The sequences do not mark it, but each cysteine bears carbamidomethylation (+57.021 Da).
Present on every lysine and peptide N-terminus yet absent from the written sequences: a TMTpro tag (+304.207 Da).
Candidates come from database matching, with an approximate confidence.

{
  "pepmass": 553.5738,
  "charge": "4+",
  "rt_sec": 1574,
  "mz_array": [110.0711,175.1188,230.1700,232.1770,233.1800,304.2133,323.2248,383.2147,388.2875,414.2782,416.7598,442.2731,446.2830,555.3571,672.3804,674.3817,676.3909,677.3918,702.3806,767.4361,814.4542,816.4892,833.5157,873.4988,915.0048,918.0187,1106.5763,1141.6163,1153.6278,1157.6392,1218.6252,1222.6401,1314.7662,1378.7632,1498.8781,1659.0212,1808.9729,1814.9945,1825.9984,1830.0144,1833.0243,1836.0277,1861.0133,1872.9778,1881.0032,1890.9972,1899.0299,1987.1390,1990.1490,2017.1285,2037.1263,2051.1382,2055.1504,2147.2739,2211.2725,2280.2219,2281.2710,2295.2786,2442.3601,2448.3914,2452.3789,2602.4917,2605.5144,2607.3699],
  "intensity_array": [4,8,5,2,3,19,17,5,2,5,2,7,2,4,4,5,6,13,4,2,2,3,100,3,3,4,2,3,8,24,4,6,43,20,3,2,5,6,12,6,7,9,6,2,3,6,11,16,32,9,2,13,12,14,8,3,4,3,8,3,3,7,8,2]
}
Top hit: HLM[Oxidation]EKDPEKR [very strong, 99%]
Modified residues: oxidation on M3 | Calculated mass: 2210.2663 Da | Matched intensity: 39% | Bond coverage: 5 of 9 | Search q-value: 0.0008 | Protein: Calcium/calmodulin-dependent protein kinase type 1 (Camk1, Q63450) | Position in protein: 255-264 | Protein's organism: Rattus norvegicus | Residues the ladder does not order: M3-D6, P7-E8
Fragment assignments:
175.1188	y1
304.2133	y2²⁺
833.5157	y4
442.2731	b1
555.3571	b2
1378.7632	b6
816.4892	y4-NH3
767.4361	b4-CH4SO
1314.7662	b6-CH4SO
414.2782	a1
2211.2725	p
110.0711	imm. H

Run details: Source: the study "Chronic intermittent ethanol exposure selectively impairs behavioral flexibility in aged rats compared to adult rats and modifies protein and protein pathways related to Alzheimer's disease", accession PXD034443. The analysed material came from Rattus norvegicus. The sample: material: hippocampus; time: aged (70 weeks old at start); tmt mix: ethanol gavage and water gavage rats; fraction: 17. Proteolysis: trypsin. Instrument | Q Exactive HF.